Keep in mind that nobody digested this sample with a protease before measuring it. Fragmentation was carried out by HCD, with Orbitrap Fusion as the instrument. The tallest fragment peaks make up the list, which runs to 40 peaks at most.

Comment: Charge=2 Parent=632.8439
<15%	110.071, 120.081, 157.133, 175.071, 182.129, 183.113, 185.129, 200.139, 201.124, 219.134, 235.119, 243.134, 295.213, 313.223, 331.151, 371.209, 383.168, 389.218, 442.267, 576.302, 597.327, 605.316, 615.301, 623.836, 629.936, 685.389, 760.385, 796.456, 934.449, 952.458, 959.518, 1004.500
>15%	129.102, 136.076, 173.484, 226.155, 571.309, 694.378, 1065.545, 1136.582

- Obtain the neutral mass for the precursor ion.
  The expression (m/z − 1.00728) × 2 evaluates to 1263.673 Da.

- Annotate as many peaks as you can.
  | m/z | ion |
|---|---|
| 219.134 | y_2 |
| 597.327 | y_5 |
| 694.378 | y_6 |
| 952.458 | y_8 |
| 1065.545 | y_9 |
| 1136.582 | y_10 |
| 200.139 | b_2 |
| 313.223 | b_3 |
| 442.267 | b_4 |
| 571.309 | b_5 |
| 796.456 | b_7 |
| 959.518 | b_8 |
| 201.124 | y_2-H2O |
| 934.449 | y_8-H2O |
| 182.129 | b_2-H2O |
| 183.113 | b_2-NH3 |
| 295.213 | b_3-H2O |
| 623.836 | precursor-H2O++ |
| 157.133 | internal AL-CO |
| 175.071 | internal SS |
| 185.129 | internal AL |
| 226.155 | internal PK |
| 243.134 | internal LE |
| 389.218 | internal PKY |
| 136.076 | imm(Y) |

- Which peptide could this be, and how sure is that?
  {"KALEEPKYSSL": "99%"}

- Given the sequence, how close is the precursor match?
  Using the theoretical m/z of 632.8428, one obtains an error of +1.7 ppm.

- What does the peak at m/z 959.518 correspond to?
  The m/z 959.518 peak is b_8, meaning the first 8 residues (KALEEPKY), charge 1+.